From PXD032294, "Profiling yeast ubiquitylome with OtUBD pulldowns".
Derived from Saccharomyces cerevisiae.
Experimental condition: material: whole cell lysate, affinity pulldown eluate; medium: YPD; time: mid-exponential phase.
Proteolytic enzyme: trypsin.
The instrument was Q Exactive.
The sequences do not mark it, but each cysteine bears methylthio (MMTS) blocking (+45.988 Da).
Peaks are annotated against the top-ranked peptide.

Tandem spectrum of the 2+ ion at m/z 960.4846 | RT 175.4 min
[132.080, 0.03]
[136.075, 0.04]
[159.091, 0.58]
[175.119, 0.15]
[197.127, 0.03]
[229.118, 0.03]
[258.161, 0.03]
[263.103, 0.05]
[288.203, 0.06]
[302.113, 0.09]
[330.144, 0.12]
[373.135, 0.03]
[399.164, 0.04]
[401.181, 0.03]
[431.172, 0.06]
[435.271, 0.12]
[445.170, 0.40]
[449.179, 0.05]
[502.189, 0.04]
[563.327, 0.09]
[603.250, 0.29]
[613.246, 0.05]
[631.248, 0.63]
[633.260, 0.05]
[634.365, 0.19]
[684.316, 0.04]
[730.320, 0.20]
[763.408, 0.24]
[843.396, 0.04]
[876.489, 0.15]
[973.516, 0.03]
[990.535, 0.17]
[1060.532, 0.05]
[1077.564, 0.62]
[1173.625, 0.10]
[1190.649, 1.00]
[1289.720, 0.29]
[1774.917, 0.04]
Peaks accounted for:
175.119: y1 +R
288.203: y2 +L
435.271: y3 +F
563.327: y4 +Q
634.365: y5 +A
763.408: y6 +E
876.489: y7 +I
990.535: y8 +N
1077.564: y9 +S
1190.649: y10 +L
1289.720: y11 +V
330.144: b3 +(-17.03)-QAF
445.170: b4 +D
631.248: b5 +W
730.320: b6 +V
843.396: b7 +L
973.516: y8-NH3
1060.532: y9-NH3
1173.625: y10-NH3
603.250: a5
263.103: int. FD
302.113: int. DW
401.181: int. DWV
449.179: int. FDW
159.091: imm. W
Putative peptide: (-17.03)-QAFDWVLSNIEAQFLR, probability 99%
Modified residues: cyclisation to pyroglutamate on the N-terminus
Molecular formula: C90H130N22O25
Monoisotopic mass: 1918.9577 Da
Mass error: -1.6 ppm
Matched intensity: 92%
Bonds covered: 13 of 15
Protein: DNA-directed RNA polymerase II subunit RPB1 (RPO21, P04050)
Taxon: Saccharomyces cerevisiae
Residues the ladder does not order: Q1-F3